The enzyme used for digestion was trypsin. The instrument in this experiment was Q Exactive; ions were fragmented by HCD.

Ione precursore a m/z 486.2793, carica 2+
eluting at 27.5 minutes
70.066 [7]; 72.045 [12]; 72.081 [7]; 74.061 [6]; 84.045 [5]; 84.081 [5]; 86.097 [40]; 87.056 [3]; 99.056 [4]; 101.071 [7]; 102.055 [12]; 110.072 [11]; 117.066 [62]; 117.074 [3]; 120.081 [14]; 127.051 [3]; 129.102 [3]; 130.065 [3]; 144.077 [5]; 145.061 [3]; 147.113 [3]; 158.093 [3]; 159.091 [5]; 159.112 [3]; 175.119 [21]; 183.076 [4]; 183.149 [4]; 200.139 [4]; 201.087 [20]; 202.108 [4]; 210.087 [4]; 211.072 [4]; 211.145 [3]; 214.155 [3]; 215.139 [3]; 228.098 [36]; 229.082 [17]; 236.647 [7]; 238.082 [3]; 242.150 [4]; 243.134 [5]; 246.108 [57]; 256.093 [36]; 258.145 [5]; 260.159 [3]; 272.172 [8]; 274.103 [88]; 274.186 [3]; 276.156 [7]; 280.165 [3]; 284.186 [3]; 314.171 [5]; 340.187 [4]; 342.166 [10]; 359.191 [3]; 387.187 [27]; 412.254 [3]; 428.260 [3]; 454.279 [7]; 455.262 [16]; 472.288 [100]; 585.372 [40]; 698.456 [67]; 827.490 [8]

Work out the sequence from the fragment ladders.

From precursor m/z 486.2793 and charge 2+, the neutral mass comes to 970.544 Da.

For the y series, read from the C-terminus and start from water plus a proton (19.018):
y1 175.119: +156.101 = R
y2 274.186: +99.067 = V
y4 472.288: +198.102 = a gap that fits P + T (order open)
y5 585.372: +113.084 = L/I
y6 698.456: +113.084 = L/I
y7 827.490: +129.034 = E
The whole peptide (MH+) lies 144.06 above the last y ion, matching S with the terminal +57.02

The b ions, taken from the N-terminus, build up from a proton (1.007):
b1 145.061: +144.054 = S with the terminal +57.02
b2 274.103: +129.042 = E
b3 387.187: +113.084 = L/I

Result: (cam)-SELL[198.102 Da]VR, incomplete where a mass is shown. L stands for leucine or isoleucine, which have the same mass.

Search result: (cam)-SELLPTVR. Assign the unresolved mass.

PT weighs 198.100, for the gap of 198.102.
The peptide's calculated mass is 970.545 Da.

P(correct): 90%
Annotation: [(70.066, "imm(P)"), (72.081, "imm(V)"), (74.061, "imm(T)"), (84.045, "imm(E-H2O)"), (86.097, "imm(L/I)"), (102.055, "imm(E)"), (117.066, "a1"), (145.061, "b1"), (158.093, "y1-NH3"), (175.119, "y1"), (183.149, "int. LP-CO"), (211.145, "int. LP"), (215.139, "int. EL-CO"), (236.647, "y4++"), (243.134, "int. EL"), (246.108, "a2"), (256.093, "b2-H2O"), (274.103, "b2"), (274.186, "y2"), (284.186, "y5-H2O++"), (359.191, "a3"), (387.187, "b3"), (454.279, "y4-H2O"), (455.262, "y4-NH3"), (472.288, "y4"), (585.372, "y5"), (698.456, "y6"), (827.490, "y7")]